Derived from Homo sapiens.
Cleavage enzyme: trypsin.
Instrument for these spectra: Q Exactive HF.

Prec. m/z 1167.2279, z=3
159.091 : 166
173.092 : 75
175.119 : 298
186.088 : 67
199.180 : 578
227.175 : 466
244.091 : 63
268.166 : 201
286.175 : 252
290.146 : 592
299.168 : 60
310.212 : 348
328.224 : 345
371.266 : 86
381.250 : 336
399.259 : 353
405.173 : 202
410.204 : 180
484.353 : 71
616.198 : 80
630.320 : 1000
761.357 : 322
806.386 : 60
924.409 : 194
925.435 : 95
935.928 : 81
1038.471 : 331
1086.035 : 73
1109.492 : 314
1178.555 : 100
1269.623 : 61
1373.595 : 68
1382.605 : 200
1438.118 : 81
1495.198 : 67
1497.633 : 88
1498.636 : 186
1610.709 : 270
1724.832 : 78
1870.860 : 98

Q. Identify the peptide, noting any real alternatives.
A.
  LLTALNEC[Carbamidomethyl]TEWGQIFILDC[Carbamidomethyl]LANYMPKDDR: very high, 99%

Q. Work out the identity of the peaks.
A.
ion	m/z
y5+	630.32
y2+	290.15
a2+	199.18
b2+	227.18
b4+	399.26
b3-H2O+	310.21
b3+	328.22
b4-H2O+	381.25
y8+	1038.47
y6+	761.36
y9+	1109.49
y1+	175.12
y13+	1610.71
int. LTA	286.18
y3+	405.17
int. LTA-H2O	268.17
y11+	1382.61
y7+	924.41
imm(W)	159.09
y15+	1870.86
y12+	1497.63
a4+	371.27
y15++	935.93
int. TA	173.09
int. GQ	186.09
int. NE	244.09
int. ALN	299.17

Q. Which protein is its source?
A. AP-1 complex subunit beta-1 (AP1B1, Q10567), residues 207 to 235.

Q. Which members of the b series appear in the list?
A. b2, b3 and b4.

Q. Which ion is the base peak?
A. m/z 630.320 is labelled y5+, which refers to the last 5 residues (PKDDR), charge 1+.

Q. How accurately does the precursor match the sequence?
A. Theory gives m/z 1167.2280; the error is then -0.1 ppm.